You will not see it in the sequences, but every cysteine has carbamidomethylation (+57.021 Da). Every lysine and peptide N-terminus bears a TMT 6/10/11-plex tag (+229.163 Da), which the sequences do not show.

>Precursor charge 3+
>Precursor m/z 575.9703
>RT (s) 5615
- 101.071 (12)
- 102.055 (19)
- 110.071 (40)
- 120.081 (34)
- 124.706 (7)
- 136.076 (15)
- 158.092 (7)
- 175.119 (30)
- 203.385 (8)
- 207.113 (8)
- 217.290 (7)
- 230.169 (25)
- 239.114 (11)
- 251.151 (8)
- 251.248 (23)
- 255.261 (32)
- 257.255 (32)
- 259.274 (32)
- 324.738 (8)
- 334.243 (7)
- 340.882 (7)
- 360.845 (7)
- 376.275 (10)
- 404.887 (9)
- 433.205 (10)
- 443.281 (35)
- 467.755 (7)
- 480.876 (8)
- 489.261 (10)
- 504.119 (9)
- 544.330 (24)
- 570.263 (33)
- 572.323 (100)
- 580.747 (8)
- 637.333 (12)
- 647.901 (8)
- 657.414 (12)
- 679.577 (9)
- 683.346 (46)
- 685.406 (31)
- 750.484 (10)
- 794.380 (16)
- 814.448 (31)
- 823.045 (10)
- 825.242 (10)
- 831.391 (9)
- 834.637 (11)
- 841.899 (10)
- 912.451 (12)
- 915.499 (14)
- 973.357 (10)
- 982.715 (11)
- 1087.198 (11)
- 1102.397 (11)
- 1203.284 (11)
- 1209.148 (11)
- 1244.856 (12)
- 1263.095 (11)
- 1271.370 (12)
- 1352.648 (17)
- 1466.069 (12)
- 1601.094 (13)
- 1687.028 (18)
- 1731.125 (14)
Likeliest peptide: VNELETQLHEER
Posterior probability: 99%
Not ruled out: none
Modified residues: only the fixed ones; Elemental formula: C70[13C]4H121N20[15N]O26; Calculated monoisotopic mass: 1724.8896 Da; Intensity explained: 47%; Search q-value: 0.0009; From protein: Uncharacterized protein (MGAL_10B092371A, A0A8B6BKH6); Residues: 26-37; Observed mass: 1724.889 Da
Fragment assignments: [(101.07, "imm(Q)"), (102.06, "imm(E)"), (110.07, "imm(H)"), (158.09, "y1-17"), (175.12, "y1"), (230.17, "tag ion"), (251.15, "internal LH"), (433.21, "y3"), (443.28, "b2"), (544.33, "a3"), (570.26, "y4"), (572.32, "b3"), (657.41, "a4"), (683.35, "y5"), (685.41, "b4"), (794.38, "y6-17"), (814.45, "b5"), (912.45, "y7"), (915.50, "b6")]

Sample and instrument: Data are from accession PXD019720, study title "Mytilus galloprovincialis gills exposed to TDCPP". Sample: Mytilus galloprovincialis. Experimental condition: run type: fraction series; material: gills; mixed conditions: control, solvent control (acetone) and TDCPP 10 µg/L at 7 and 28 days; extract: high pH reversed-phase peptide fraction; fraction: fraction 1. The digestion used trypsin. Run on LTQ Orbitrap Elite.